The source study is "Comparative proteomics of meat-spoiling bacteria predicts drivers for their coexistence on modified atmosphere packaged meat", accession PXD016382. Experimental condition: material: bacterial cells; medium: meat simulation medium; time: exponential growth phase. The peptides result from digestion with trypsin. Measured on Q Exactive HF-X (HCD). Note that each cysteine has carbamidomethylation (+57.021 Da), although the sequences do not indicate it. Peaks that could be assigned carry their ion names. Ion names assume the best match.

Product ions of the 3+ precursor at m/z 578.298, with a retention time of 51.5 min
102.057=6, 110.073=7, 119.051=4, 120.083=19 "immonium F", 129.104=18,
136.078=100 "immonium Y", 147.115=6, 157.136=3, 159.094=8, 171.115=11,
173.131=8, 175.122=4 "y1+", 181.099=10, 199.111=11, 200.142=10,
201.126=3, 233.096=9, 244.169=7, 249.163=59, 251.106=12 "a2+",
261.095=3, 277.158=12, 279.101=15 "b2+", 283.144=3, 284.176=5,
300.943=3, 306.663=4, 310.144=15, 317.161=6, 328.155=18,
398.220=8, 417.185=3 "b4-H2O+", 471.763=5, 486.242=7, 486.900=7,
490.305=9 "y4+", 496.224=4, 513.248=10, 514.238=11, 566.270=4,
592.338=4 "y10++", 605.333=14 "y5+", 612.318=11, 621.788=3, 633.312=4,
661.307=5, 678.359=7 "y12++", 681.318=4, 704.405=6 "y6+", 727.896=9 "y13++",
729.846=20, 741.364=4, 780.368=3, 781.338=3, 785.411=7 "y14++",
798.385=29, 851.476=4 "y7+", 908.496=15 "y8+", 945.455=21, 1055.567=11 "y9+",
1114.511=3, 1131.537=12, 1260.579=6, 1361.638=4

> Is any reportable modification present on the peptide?
Nope.

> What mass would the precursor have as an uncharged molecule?
1731.872 Da. Working: subtract the proton mass 1.00728 from the m/z, then multiply by 3.

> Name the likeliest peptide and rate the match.
YDVGDKFGFVDTTLR
Estimated probability: 0.99
Other possibilities: none
Likely also present: IYPTEWFGEVDNHK (3+, m/z 578.95): 147.115 y1+ | 277.158 b2+ | 284.176 y2+ | 398.220 y3+ | 513.248 y4+ | 612.318 y5+ | 741.364 y6+ | 798.385 y7+ | 945.455 y8+ | 1131.537 y9+ | 1260.579 y10+ | 1361.638 y11+